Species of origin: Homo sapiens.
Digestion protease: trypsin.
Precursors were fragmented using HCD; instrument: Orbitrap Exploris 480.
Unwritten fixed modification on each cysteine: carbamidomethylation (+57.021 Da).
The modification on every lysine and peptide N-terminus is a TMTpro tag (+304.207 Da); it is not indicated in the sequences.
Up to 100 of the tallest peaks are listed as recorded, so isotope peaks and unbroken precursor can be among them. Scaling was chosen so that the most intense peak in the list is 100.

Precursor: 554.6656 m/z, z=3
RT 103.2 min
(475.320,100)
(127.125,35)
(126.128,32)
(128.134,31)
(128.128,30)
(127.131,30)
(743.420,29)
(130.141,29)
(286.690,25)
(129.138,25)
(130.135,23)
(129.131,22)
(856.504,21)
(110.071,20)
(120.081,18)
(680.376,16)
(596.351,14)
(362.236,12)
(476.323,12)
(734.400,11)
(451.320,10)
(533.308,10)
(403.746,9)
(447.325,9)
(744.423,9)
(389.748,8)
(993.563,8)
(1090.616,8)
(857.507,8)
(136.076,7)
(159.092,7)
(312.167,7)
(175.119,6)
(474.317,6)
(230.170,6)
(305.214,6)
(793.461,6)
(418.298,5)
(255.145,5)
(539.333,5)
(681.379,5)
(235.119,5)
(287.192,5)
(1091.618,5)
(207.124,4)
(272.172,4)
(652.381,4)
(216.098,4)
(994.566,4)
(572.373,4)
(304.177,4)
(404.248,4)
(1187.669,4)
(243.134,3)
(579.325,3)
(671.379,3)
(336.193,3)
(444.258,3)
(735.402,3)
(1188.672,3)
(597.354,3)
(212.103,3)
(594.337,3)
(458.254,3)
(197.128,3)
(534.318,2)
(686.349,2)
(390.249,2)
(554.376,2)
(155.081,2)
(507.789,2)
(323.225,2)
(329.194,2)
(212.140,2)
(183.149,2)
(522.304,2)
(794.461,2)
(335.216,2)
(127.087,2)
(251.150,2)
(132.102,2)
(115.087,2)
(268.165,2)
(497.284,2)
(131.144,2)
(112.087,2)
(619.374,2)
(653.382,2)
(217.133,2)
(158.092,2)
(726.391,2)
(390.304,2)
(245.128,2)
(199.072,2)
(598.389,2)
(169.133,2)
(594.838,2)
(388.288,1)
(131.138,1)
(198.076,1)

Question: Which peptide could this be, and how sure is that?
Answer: GLPPHLFGPLGPR, probability 99%

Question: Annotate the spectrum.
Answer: 110.071 = imm(H); 112.087 = imm(R-NH3); 120.081 = imm(F); 126.128 = tag reporter; 127.087 = internal GP-CO; 127.125 = tag reporter; 127.131 = tag reporter; 128.128 = tag reporter; 128.134 = tag reporter; 129.131 = tag reporter; 129.138 = tag reporter; 130.135 = tag reporter; 130.141 = tag reporter; 131.138 = tag reporter; 131.144 = tag reporter; 155.081 = internal GP; 158.092 = y1-NH3+; 175.119 = y1+; 207.124 = internal PH-CO; 235.119 = internal PH; 251.150 = internal HL; 255.145 = y2-NH3+; 268.165 = internal GPL; 272.172 = y2+; 305.214 = whole tag; 312.167 = y3-NH3+; 329.194 = y3+; 362.236 = b1+; 403.746 = b5++; 404.248 = b5++ isotope; 447.325 = a2+; 475.320 = b2+; 476.323 = b2+ isotope; 497.284 = y9++; 522.304 = y5-NH3+; 539.333 = y5+; 572.373 = b3+; 579.325 = y6-NH3+; 594.337 = y11++; 594.838 = y11++ isotope; 596.351 = y6+; 597.354 = y6+ isotope; 726.391 = y7-NH3+; 743.420 = y7+; 744.423 = y7+ isotope; 856.504 = y8+; 857.507 = y8+ isotope; 993.563 = y9+; 994.566 = y9+ isotope; 1090.616 = y10+; 1091.618 = y10+ isotope; 1187.669 = y11+; 1188.672 = y11+ isotope

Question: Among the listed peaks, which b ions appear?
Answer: b1, b2, b3 and b5.

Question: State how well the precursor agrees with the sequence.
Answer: The m/z calculates to 554.6652, so the error is +0.7 ppm.

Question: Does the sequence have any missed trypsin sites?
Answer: Missed cleavages: none.